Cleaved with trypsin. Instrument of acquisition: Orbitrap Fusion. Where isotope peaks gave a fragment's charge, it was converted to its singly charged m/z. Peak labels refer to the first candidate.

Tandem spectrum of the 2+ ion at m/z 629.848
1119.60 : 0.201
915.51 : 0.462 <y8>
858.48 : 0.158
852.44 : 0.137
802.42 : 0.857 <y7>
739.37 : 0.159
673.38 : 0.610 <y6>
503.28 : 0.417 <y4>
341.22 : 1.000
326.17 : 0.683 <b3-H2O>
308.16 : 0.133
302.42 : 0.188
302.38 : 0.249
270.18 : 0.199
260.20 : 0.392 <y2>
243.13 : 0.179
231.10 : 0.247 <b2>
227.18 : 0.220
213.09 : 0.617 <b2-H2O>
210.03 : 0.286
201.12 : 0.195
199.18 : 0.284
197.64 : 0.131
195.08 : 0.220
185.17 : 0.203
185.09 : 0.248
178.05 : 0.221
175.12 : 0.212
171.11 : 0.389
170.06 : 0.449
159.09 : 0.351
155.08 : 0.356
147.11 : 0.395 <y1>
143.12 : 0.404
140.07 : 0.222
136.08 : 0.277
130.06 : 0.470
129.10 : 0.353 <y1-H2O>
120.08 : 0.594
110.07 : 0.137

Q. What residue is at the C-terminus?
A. K, that is, lysine.

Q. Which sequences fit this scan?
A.
1. ETLLEAVDQIK | 99%

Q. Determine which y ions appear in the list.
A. y1, y2, y4, y6, y7 and y8.